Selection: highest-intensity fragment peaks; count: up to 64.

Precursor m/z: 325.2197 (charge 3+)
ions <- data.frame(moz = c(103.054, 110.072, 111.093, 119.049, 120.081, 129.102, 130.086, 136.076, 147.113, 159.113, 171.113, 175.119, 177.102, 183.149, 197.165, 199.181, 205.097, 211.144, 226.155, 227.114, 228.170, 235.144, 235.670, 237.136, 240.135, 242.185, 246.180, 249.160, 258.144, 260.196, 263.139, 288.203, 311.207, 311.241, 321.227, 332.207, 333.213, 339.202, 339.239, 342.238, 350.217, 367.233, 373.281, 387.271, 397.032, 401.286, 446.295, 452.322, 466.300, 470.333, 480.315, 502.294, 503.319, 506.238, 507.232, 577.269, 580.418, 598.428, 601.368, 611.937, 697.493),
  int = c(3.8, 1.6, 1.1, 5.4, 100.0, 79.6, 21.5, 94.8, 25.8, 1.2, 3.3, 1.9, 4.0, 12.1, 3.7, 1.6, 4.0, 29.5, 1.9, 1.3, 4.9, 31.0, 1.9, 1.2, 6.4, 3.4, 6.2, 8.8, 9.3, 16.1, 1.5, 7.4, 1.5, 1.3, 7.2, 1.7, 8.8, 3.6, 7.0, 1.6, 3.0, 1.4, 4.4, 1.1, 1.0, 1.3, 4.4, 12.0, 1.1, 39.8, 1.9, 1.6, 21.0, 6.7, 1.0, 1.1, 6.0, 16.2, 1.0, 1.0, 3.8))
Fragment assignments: y1-H2O+ = 129.10; y1-NH3+ = 130.09; imm(Y) = 136.08; y1+ = 147.11; y4++ = 235.67; y2-H2O+ = 242.19; a2+ = 249.16; y2+ = 260.20; internal KPL = 339.24; y3+ = 373.28; y4-H2O+ = 452.32; y4+ = 470.33; y5+ = 598.43; b5+ = 601.37; y6+ = 697.49
Likeliest peptide: IYVKPLLK - very strong
Modifications: none | Chemical formula: C49H84N10O10 | Precursor mass error: +0.1 ppm | Explained intensity: 51% | Protein match: Phosphoribosylformylglycinamidine cyclo-ligase (NCU00177, Q7RXB0) | Precursor neutral mass: 972.637 Da | Stretches of unproven order: I1-Y2

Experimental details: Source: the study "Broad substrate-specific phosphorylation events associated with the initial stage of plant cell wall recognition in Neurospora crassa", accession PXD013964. Taxon: Neurospora crassa. Conditions of this sample: strain: FGSC 2489; genotype: wild type; medium: Vogel's salts, pre-grown on 2% sucrose; treatment: glucomannodextrins; dose: 2 mM; time: 2 minute. The digest was prepared with trypsin. Spectrometer: Q Exactive.